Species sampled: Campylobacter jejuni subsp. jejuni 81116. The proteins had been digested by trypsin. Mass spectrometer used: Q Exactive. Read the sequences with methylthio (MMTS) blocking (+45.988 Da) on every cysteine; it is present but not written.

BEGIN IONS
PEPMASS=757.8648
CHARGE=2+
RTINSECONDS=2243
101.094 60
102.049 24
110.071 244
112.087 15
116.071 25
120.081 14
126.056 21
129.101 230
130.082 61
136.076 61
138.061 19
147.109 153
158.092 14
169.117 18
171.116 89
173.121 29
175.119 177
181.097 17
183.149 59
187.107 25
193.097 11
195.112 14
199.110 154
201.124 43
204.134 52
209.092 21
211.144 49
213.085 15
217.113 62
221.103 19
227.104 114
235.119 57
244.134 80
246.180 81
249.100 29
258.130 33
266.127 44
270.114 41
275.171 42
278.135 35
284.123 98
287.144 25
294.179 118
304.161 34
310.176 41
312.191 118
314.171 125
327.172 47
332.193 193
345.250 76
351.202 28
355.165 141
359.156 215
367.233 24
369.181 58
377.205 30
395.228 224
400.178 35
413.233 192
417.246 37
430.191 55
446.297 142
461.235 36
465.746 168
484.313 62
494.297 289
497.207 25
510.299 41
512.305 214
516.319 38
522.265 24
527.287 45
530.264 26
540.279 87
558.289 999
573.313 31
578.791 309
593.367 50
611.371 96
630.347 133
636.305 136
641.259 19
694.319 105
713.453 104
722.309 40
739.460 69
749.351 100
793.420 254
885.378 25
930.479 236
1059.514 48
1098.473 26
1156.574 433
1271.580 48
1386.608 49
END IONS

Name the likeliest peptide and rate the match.
KDDPHEYDVIQR, fairly confident, 90% / KDDPEHYDVIQR, doubtful, 10%
These differ by one swap of neighbours.

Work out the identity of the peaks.
* 1156.574 = y9+
* 578.791 = y9++
* 793.420 = y6+
* 110.071 = Imm-H
* 359.156 = b3+
* 175.119 = y1+
* 636.305 = y10++
* 227.104 = b2-NH3+
* 694.319 = a6+
* 749.351 = precursor-NH3++
* 136.076 = Imm-Y
* 1059.514 = y8+
* 722.309 = b6+
* 530.264 = y8++
* 885.378 = b7+
* 112.087 = Imm-R-NH3
* 158.092 = y1-NH3+

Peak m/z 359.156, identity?
m/z 359.156 is b3+: the first 3 residues (KDD), charge 1+.

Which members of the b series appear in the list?
b3, b6 and b7.

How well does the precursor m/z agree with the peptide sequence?
A theoretical m/z of 757.8653 puts the error at -0.7 ppm.

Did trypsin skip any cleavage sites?
1 found, after K1.